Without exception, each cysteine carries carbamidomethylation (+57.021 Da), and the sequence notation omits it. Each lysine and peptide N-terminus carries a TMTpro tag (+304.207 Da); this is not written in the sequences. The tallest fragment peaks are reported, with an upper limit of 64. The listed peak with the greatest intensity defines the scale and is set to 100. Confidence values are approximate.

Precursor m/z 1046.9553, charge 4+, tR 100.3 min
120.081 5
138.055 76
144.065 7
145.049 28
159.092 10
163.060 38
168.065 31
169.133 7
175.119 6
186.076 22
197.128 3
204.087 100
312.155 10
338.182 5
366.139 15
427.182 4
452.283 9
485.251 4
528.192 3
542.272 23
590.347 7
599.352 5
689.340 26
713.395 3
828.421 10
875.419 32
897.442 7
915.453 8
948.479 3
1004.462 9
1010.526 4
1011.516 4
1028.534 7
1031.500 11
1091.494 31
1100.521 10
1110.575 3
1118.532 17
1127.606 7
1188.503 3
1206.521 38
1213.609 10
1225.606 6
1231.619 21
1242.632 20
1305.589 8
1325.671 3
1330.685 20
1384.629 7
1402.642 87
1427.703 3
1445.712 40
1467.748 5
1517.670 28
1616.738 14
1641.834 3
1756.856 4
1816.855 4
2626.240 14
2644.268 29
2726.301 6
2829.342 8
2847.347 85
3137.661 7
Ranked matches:
1. FFN(HexNAc2Hex7)DSIVDPVDSEWFGFYR: 90%
Modified residues: an N-glycan of composition HexNAc2Hex7 on N3
Calculated monoisotopic mass: 4183.7892 Da
Matched intensity: 76%
Measured neutral mass: 4183.792 Da
Interpreted peaks: 175.119 [y1], 338.182 [y2], 485.251 [y3], 542.272 [y4], 689.340 [y5], 875.419 [y6], 1004.462 [y7], 1091.494 [y8], 1206.521 [y9], 1305.589 [y10], 1402.642 [y11], 1517.670 [y12], 1616.738 [y13], 1816.855 [y15], 452.283 [b1], 599.352 [b2], 713.395 [b3], 828.421 [b4], 915.453 [b5], 1028.534 [b6], 1127.606 [b7], 1242.632 [b8], 1188.503 [y9-H2O], 1384.629 [y11-H2O], 897.442 [b5-H2O], 1010.526 [b6-H2O], 1011.516 [b6-NH3], 1110.575 [b7-NH3], 1225.606 [b8-NH3], 138.055 [HexNAc fragment], 144.065 [HexNAc fragment], 168.065 [HexNAc-2H2O], 186.076 [HexNAc-H2O], 204.087 [HexNAc], 366.139 [HexHexNAc], 528.192 [Hex2HexNAc], 2644.268 [Y0], 2847.347 [Y1], 169.133 [int(PV-CO)], 197.128 [int(PV)], 312.155 [int(VDP)], 427.182 [int(DPVD)], 120.081 [imm(F)], 159.092 [imm(W)]

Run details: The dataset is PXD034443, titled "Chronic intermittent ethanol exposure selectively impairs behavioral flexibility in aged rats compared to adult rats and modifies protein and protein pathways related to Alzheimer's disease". Sample source (organism): Rattus norvegicus. Sample details: material: hippocampus; time: aged (70 weeks old at start); tmt mix: ethanol gavage and water gavage rats; fraction: 2. The enzyme used for digestion was trypsin. Measurements were performed with Q Exactive HF as the instrument.